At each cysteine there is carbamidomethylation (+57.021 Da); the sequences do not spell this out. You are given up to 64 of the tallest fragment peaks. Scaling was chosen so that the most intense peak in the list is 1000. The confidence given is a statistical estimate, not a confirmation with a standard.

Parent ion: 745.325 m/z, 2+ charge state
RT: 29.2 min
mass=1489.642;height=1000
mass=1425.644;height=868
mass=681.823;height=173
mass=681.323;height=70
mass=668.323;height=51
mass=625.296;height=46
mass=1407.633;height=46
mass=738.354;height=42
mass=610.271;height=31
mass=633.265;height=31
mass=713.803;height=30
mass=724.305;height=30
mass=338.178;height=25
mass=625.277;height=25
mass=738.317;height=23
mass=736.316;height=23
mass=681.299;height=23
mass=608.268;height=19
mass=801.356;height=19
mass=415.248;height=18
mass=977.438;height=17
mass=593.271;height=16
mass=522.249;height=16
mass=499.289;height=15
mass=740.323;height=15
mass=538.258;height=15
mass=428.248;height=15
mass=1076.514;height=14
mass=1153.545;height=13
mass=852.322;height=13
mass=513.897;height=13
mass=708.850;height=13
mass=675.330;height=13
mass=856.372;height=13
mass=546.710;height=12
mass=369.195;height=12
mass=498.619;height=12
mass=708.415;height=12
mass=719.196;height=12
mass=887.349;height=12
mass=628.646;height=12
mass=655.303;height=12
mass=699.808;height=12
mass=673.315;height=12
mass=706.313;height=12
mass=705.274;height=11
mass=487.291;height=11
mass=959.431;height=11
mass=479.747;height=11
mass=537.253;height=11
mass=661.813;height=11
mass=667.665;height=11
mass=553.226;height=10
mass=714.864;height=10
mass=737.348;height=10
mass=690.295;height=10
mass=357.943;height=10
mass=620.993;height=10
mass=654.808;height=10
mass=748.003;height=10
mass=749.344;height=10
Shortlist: {"LRDAM(+15.99)M(+15.99)DSAEYR": "high"}
Share of listed intensity explained: 38% | Cleavages seen: 6 of 11 | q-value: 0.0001 | Measured neutral mass: 1488.635 Da
Marked peaks:
mass=1489.642;height=1000 (parent)
mass=1425.644;height=868 (unknown)
mass=681.823;height=173 (unknown)
mass=681.323;height=70 (unknown)
mass=668.323;height=51 (unknown)
mass=625.296;height=46 (y(5))
mass=1407.633;height=46 (unknown)
mass=738.354;height=42 (unknown)
mass=610.271;height=31 (unknown)
mass=633.265;height=31 (unknown)
mass=713.803;height=30 (unknown)
mass=724.305;height=30 (unknown)
mass=338.178;height=25 (y(2))
mass=625.277;height=25 (unknown)
mass=738.317;height=23 (unknown)
mass=736.316;height=23 (parent-H2O(2+))
mass=681.299;height=23 (unknown)
mass=608.268;height=19 (y(5)-NH3)
mass=801.356;height=19 (b(7)-CH4SO)
mass=415.248;height=18 (unknown)
mass=977.438;height=17 (unknown)
mass=593.271;height=16 (unknown)
mass=522.249;height=16 (unknown)
mass=499.289;height=15 (unknown)
mass=740.323;height=15 (y(6))
mass=538.258;height=15 (y(4))
mass=428.248;height=15 (unknown)
mass=1076.514;height=14 (unknown)
mass=1153.545;height=13 (unknown)
mass=852.322;height=13 (unknown)
mass=513.897;height=13 (unknown)
mass=708.850;height=13 (unknown)
mass=675.330;height=13 (unknown)
mass=856.372;height=13 (unknown)
mass=546.710;height=12 (unknown)
mass=369.195;height=12 (unknown)
mass=498.619;height=12 (unknown)
mass=708.415;height=12 (unknown)
mass=719.196;height=12 (unknown)
mass=887.349;height=12 (y(7))
mass=628.646;height=12 (unknown)
mass=655.303;height=12 (unknown)
mass=699.808;height=12 (unknown)
mass=673.315;height=12 (unknown)
mass=706.313;height=12 (unknown)
mass=705.274;height=11 (unknown)
mass=487.291;height=11 (unknown)
mass=959.431;height=11 (unknown)
mass=479.747;height=11 (unknown)
mass=537.253;height=11 (unknown)
mass=661.813;height=11 (unknown)
mass=667.665;height=11 (unknown)
mass=553.226;height=10 (y(9)(2+))
mass=714.864;height=10 (unknown)
mass=737.348;height=10 (unknown)
mass=690.295;height=10 (unknown)
mass=357.943;height=10 (unknown)
mass=620.993;height=10 (unknown)
mass=654.808;height=10 (unknown)
mass=748.003;height=10 (unknown)
mass=749.344;height=10 (unknown)

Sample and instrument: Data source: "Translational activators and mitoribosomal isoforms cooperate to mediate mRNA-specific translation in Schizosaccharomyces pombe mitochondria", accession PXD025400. Derived from Schizosaccharomyces pombe 927. Protease used: trypsin. Which instrument? timsTOF Pro.